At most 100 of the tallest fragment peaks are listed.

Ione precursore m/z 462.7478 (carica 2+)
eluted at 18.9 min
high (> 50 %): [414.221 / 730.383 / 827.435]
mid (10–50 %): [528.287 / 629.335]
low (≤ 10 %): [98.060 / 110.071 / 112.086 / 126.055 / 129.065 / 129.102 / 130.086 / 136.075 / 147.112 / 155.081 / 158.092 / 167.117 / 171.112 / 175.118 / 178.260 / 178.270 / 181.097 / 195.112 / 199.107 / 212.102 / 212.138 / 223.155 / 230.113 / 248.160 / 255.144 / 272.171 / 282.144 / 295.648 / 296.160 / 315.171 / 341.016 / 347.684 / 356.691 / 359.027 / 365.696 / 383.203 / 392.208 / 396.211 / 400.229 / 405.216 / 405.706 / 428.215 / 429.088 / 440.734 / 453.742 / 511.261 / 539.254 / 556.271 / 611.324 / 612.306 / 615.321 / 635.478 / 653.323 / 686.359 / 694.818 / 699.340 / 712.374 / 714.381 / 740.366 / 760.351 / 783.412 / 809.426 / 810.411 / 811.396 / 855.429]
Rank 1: LAQDQPPR, highly likely, 90%
Molecular formula: C39H65N13O13 | Theoretical neutral mass: 923.4825 Da | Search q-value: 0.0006 | Protein: Uncharacterized protein (A0A8I5R2S3) | Neutral mass: 923.481 Da
Fragment ions: imm R-NH3 at 112.086, y1-NH3 at 158.092, b2-H2O at 167.117, y1 at 175.118, y2-NH3 at 255.144, y2 at 272.171, b3-NH3 at 296.160, b4 at 428.215, precursor-H2O^2 at 453.742, b5 at 556.271, y5 at 612.306, b6 at 653.323, y6 at 740.366, y7 at 811.396

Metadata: Baboons were injected in the striatum with small or large alpha-synuclein proteopathic seeds purified from Parkinson's disease brains to study prion-like spreading in primates. Proteomics of the putamen (local) and entorhinal cortex (distant) was performed to assess temporal and spatial responses to seed injection. Experimental condition: organism: Papio (baboon). The digest was prepared with trypsin. The spectra come from Orbitrap Fusion Lumos, and fragmentation was by HCD.